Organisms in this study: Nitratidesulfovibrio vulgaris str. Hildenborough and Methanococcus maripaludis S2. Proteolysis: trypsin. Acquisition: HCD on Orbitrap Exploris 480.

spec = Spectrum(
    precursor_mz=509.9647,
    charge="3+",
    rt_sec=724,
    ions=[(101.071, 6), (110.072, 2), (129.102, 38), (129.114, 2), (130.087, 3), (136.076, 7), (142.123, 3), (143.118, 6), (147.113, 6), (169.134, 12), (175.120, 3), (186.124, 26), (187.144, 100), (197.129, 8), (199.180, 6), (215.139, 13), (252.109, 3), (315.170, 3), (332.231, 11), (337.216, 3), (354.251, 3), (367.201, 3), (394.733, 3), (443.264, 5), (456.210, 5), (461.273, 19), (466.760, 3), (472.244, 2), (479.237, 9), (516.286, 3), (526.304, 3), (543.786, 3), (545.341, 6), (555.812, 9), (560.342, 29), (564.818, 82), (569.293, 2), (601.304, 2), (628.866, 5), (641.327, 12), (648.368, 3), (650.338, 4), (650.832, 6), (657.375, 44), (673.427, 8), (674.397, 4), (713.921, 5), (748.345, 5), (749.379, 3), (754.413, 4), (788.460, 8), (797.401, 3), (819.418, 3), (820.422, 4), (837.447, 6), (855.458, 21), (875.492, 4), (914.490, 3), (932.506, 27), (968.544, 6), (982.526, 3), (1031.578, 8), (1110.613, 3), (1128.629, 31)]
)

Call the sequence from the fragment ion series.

The precursor at m/z 509.9647 with charge 3+ has a neutral mass of 1526.872 Da.

Take water plus a proton (19.018) as the start and read the y series from the C-terminus:
y1 147.113: +128.095 = K
y3 332.231: +185.118 = a mass that would fit G + K
y4 461.273: +129.042 = E
y5 560.342: +99.069 = V
y6 673.427: +113.085 = L/I
y7 788.460: +115.033 = D
y8 875.492: +87.032 = S
y9 932.506: +57.014 = G
y10 1031.578: +99.072 = V
y11 1128.629: +97.051 = P
Whole peptide (MH+) minus the last y ion: 399.25 = a gap of unknown composition

Here is the b series, read from the N-terminus and starting from a proton (1.007):
b2 215.139: +214.132 = a mass that would fit L/I + T
b? 855.458: +640.319 = a gap of unknown composition
b? 968.544: +113.086 = L/I

b 215.139 plus y 1128.629 differs from the neutral mass plus two protons by 185.12 = a mass that would fit G + K

Putting the steps together: <gap 214.132><gap 185.12>PVGSDLVE<gap 185.118>K. This is not a full sequence. Mass does not tell L from I, so L stands for either.

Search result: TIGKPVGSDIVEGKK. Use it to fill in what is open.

The gap of 214.132 is TI, calculated 214.132.
The gap of 185.12 is GK, calculated 185.116.
The gap of 185.118 is GK, calculated 185.116.
Peptide mass: 1526.867 Da (calculated).

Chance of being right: 99%
Annotated peaks: 129.10 -> y(1)-H2O+, 130.09 -> y(1)-NH3+, 147.11 -> y(1)+, 186.12 -> internal GK, 187.14 -> a(2)+, 197.13 -> b(2)-H2O+, 215.14 -> b(2)+, 315.17 -> internal EGK, 332.23 -> y(3)+, 337.22 -> y(6)++, 394.73 -> y(7)++, 443.26 -> y(4)-H2O+, 456.21 -> internal PVGSD, 461.27 -> y(4)+, 466.76 -> y(9)++, 516.29 -> y(10)++, 555.81 -> y(11)-H2O++, 560.34 -> y(5)+, 564.82 -> y(11)++, 569.29 -> internal PVGSDI, 628.87 -> y(12)++, 648.37 -> y(13)-H2O++, 657.38 -> y(13)++, 673.43 -> y(6)+, 713.92 -> y(14)++, 788.46 -> y(7)+, 837.45 -> b(9)-H2O+, 855.46 -> b(9)+, 875.49 -> y(8)+, 914.49 -> y(9)-H2O+, 932.51 -> y(9)+, 968.54 -> b(10)+, 1031.58 -> y(10)+, 1110.61 -> y(11)-H2O+, 1128.63 -> y(11)+